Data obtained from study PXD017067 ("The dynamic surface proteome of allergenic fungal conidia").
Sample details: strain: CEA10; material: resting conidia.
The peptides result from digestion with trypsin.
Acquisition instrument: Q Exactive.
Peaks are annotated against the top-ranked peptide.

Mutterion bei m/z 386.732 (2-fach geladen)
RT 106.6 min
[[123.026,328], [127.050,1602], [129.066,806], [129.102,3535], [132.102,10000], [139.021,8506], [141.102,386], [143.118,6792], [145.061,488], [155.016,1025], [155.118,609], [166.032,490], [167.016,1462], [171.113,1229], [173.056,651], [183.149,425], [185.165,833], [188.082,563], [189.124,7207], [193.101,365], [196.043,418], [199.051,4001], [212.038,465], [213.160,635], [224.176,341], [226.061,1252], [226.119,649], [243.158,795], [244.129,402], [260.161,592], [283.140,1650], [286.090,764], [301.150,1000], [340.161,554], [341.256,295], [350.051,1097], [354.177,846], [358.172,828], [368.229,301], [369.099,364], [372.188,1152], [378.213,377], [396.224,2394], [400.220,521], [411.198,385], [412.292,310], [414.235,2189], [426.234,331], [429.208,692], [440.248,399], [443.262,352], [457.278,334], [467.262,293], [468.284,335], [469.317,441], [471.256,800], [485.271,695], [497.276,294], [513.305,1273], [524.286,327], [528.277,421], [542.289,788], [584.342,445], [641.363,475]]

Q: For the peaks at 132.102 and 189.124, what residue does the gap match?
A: The residue mass of glycine (G) is 57.021, which matches the gap of 57.022.

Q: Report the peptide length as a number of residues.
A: 7 residues in total.

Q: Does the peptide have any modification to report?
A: No.

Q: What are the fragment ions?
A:
mz,ion
132.102,y1
171.113,y2-H2O
189.124,y2
224.176,b2-H2O
341.256,b3
469.317,b4
584.342,b5
641.363,b6

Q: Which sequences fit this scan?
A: KLVQDGL (prob. 90%)